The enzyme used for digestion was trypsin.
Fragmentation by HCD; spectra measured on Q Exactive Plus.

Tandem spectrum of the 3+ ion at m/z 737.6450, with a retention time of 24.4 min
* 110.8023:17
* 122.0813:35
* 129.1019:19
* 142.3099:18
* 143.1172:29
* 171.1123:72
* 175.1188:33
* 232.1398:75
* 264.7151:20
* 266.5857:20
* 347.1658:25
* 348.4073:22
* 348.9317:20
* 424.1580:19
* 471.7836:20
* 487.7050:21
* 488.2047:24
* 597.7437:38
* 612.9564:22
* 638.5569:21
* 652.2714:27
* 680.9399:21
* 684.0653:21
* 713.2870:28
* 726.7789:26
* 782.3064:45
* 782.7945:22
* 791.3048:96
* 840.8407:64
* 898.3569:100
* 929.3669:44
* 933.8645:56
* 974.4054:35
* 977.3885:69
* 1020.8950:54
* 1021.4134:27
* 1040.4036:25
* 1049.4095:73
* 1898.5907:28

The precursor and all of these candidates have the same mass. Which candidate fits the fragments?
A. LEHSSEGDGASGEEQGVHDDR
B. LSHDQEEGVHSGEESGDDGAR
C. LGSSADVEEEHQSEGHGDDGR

C: LGSSADVEEEHQSEGHGDDGR. Looking at matched b and y ions, we get 2 for A, 2 for B and 15 for C.

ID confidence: confident, 99%
Interpreted peaks: 143.1172 a2; 171.1123 b2; 175.1188 y1; 232.1398 y2; 347.1658 y3; 597.7437 y11 2+; 680.9399 y19 3+; 713.2870 y7; 726.7789 y13 2+; 782.3064 y14-H2O 2+; 782.7945 y14-NH3 2+; 791.3048 y14 2+; 840.8407 y15 2+; 898.3569 y16 2+; 929.3669 y9; 933.8645 y17 2+; 977.3885 y18 2+; 1020.8950 y19 2+; 1040.4036 y10-NH3; 1049.4095 y20 2+